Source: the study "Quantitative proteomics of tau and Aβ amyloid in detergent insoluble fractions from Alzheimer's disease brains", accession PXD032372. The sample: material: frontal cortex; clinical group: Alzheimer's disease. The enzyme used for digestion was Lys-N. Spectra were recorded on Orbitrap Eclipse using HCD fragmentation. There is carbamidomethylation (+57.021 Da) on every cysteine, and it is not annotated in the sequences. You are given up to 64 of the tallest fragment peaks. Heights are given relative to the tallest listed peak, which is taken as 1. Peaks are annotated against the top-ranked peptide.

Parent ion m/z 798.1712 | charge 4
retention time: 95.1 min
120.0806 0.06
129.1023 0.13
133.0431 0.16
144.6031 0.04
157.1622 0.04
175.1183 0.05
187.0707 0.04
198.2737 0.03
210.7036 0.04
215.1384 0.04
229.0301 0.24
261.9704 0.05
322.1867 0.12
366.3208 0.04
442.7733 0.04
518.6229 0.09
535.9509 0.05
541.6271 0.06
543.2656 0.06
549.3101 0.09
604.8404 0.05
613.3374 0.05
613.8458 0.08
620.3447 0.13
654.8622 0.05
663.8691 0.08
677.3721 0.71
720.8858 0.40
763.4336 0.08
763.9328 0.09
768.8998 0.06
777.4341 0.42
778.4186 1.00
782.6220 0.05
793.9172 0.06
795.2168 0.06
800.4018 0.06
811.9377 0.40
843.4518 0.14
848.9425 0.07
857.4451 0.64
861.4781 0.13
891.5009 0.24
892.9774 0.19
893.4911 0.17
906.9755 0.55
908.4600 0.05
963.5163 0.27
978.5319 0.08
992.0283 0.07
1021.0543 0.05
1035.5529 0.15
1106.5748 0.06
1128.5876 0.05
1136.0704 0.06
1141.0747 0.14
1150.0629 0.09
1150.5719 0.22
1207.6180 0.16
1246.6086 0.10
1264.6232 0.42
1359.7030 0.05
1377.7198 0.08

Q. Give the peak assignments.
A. imm. F (120.0806) | imm. C(cam) (133.0431) | y1 (175.1183) | internal IT (215.1384) | y2 (322.1867) | b14+++ (518.6229) | y4 (549.3101) | b11-NH3++ (604.8404) | b11++ (613.3374) | y5 (620.3447) | b12-H2O++ (654.8622) | b12++ (663.8691) | y6 (677.3721) | b13++ (720.8858) | b14++ (777.4341) | y7 (778.4186) | precursor-NH3++++ (793.9172) | b15-NH3++ (848.9425) | b15++ (857.4451) | y8 (891.5009) | b16++ (906.9755) | b17++ (963.5163) | y9 (978.5319) | b18++ (992.0283) | y10 (1035.5529) | b21++ (1106.5748) | b22-H2O++ (1141.0747) | y11 (1150.5719) | y12 (1207.6180) | y13-H2O (1246.6086) | y13 (1264.6232) | y14-H2O (1359.7030) | y14 (1377.7198)

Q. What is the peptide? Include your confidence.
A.
1) KAACNLLQRGITNLCVIGGDGSLTGANLFR - 0.99

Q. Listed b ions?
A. b11, b12, b13, b14, b15, b16, b17, b18 and b21.

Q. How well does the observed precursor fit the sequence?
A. The mass error is +0.3 ppm, as the calculated m/z is 798.1709.

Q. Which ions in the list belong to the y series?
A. y1, y2, y4, y5, y6, y7, y8, y9, y10, y11, y12, y13 and y14.

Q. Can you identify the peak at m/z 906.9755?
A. Identity of m/z 906.9755: b16++ - the first 16 residues (KAACNLLQRGITNLCV), charge 2+.